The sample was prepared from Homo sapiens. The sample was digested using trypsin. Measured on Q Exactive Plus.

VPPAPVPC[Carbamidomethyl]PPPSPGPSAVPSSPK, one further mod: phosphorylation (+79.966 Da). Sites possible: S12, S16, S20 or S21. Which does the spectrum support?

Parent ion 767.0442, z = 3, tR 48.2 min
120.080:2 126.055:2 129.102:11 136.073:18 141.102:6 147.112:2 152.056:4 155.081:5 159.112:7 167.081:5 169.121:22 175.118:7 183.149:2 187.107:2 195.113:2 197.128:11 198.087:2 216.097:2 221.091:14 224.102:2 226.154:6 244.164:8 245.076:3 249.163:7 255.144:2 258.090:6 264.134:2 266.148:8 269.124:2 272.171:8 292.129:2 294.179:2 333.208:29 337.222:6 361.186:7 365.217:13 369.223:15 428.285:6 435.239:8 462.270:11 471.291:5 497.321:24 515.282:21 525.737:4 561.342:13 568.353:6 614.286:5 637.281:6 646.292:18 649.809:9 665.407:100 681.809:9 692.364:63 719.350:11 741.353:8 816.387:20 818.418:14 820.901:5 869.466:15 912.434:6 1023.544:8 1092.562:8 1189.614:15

Judged by y9++ at 435.239, y9 at 869.466 and y11 at 1023.544, the fit is to S12 and not to S16. The modification must be on S12, not on S20, to fit y5 at 515.282, y9 at 869.466 and y11 at 1023.544. The signal assigned to y5 at 515.282, y9 at 869.466 and y11 at 1023.544 is compatible with S12 and not with S21. Modification site S12, peptide VPPAPVPC[Carbamidomethyl]PPPS[Phospho]PGPSAVPSSPK.

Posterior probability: 0.99
Matched peaks: 147.11 = y1; 244.16 = y2; 515.28 = y5; 869.47 = y9; 435.24 = y9++; 1023.54 = y11; 741.35 = y15++; 197.13 = b2; 294.18 = b3; 365.22 = b4; 462.27 = b5; 561.34 = b6; 818.42 = b8; 129.10 = y1-H2O; 226.15 = y2-H2O; 1092.56 = y12-H3PO4; 1189.61 = y13-H3PO4; 692.36 = y15-H3PO4++; 820.90 = y17-H3PO4++; 337.22 = a4; 266.15 = PPA internal